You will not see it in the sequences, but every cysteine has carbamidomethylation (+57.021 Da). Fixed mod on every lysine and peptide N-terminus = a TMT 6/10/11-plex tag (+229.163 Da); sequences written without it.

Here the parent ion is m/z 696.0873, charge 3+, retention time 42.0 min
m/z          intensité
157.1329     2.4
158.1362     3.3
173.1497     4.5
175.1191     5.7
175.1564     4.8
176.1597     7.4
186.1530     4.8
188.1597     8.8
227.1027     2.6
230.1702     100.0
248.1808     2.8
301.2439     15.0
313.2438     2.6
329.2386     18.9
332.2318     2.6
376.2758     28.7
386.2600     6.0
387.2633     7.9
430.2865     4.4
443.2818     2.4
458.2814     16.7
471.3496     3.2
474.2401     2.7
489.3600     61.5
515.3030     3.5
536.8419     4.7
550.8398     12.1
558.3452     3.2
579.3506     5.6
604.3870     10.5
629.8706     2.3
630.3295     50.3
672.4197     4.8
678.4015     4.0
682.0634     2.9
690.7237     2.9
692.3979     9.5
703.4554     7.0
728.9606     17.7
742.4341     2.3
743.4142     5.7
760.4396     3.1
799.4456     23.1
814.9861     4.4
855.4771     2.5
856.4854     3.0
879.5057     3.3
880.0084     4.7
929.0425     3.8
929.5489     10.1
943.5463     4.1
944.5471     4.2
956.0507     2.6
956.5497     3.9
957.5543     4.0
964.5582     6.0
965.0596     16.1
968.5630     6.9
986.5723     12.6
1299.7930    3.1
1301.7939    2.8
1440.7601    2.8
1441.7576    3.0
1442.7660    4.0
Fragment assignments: internal PE (227.1027), cleaved tag (230.1702), a1 (301.2439), b1 (329.2386), y1 (376.2758), a2 (430.2865), b2 (458.2814), y2-H2O (471.3496), y2 (489.3600), b3 (515.3030), b6(2+) (550.8398), b7(2+) (579.3506), y3 (604.3870), b4 (630.3295), y8(2+) (672.4197), b9(2+) (692.3979), y4 (703.4554), y9(2+) (728.9606), b5 (743.4142), b11(2+) (799.4456), y11(2+) (814.9861), y12(2+) (879.5057), y12(2+) 13C (880.0084), y6 (929.5489), y7-H2O (968.5630), y7 (986.5723)
What it could be:
1. VEGDIKGPEVDIK (tentative, 50%)
2. VEGDLKGPEVDIK (tentative, 50%)
Precursor neutral mass: 2085.240 Da

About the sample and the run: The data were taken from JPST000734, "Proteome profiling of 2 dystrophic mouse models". The biological material was derived from Mus musculus. Conditions of this sample: strain: C57BL/6 background; material: tibialis anterior muscle; health: mixed: healthy and Duchenne muscular dystrophy models; multiplexed genotypes: wild type, mdx, mdx52 (3 mice each); fraction: IEF fraction 37. The proteins underwent trypsin digestion. The instrument in this experiment was Q Exactive; ions were fragmented by HCD.